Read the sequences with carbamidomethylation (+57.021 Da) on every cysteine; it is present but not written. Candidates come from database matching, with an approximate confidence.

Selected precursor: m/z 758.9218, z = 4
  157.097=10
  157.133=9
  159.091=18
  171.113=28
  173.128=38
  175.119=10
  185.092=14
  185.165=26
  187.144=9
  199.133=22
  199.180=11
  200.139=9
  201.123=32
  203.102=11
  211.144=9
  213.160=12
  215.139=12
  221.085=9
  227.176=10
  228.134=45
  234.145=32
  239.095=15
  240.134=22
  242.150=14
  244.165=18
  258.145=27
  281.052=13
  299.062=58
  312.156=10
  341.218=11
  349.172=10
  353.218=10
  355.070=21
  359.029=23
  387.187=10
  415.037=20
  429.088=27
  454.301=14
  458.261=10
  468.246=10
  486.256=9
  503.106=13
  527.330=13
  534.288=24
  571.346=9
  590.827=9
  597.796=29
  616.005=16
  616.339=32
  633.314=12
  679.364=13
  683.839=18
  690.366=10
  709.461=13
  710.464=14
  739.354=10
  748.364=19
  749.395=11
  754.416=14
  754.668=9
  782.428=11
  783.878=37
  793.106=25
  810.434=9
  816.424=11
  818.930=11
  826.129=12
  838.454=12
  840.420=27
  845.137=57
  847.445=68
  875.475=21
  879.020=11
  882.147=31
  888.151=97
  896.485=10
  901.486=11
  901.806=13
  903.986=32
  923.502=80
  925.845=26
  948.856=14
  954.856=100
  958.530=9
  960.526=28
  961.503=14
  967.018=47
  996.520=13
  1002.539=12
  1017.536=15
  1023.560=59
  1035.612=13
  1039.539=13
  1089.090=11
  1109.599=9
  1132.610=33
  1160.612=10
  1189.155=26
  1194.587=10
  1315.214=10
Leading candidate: GLSLEGVLSEKLIGFNSRLVATVDGKDSK
Posterior probability: 99%
Molecular formula: C133H226N36O44
Monoisotopic mass: 3031.6554 Da
Precursor mass error: +0.9 ppm
Backbone bonds with an ion: 15 of 28
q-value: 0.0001
Ions assigned:
b(2) 171.113
y(2) 234.145
b(3)-H2O 240.134
b(3) 258.145
y(3) 349.172
b(4)-H2O 353.218
internal SLEG 387.187
internal LSEK 458.261
y(5) 534.288
p-H2O⁴⁺ 754.416
p-NH3⁴⁺ 754.668
y(22)³⁺ 793.106
y(15)²⁺ 818.930
y(23)³⁺ 826.129
y(24)³⁺ 845.137
y(16)²⁺ 847.445
y(25)³⁺ 888.151
y(17)²⁺ 903.986
y(26)³⁺ 925.845
y(27)³⁺ 954.856
y(18)²⁺ 960.526
y(20)²⁺ 1089.090
y(11) 1132.610
y(22)²⁺ 1189.155

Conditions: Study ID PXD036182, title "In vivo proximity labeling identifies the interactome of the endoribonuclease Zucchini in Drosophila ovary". The sample originates from Drosophila melanogaster. The peptides come from proteins digested with trypsin. The spectra come from Orbitrap Eclipse, and fragmentation was by HCD.